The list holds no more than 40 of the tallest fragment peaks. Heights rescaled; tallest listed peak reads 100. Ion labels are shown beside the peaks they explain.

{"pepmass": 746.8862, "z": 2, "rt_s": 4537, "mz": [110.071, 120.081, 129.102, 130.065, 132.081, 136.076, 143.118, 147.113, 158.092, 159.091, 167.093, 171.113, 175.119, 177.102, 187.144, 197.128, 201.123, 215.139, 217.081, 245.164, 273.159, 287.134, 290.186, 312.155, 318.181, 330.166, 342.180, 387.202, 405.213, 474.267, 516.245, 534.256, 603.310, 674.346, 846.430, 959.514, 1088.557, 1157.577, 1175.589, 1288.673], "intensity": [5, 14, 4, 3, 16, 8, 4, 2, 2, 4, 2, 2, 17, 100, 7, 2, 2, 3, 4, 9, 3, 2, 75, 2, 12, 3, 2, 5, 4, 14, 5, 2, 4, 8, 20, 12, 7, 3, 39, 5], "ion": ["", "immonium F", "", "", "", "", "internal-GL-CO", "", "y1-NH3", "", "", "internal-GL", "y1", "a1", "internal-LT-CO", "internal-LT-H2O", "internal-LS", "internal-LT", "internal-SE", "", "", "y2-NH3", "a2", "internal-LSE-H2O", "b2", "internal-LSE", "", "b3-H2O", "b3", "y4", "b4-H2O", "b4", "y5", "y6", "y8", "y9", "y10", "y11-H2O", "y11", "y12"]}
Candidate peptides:
1) [Carbamidomethyl]-FLSELTAAEGLER 80%
2) anything else 20%

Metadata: Organism of origin: Escherichia coli. Proteins were proteolysed with trypsin. Mass spectrometer Q Exactive, fragmentation HCD.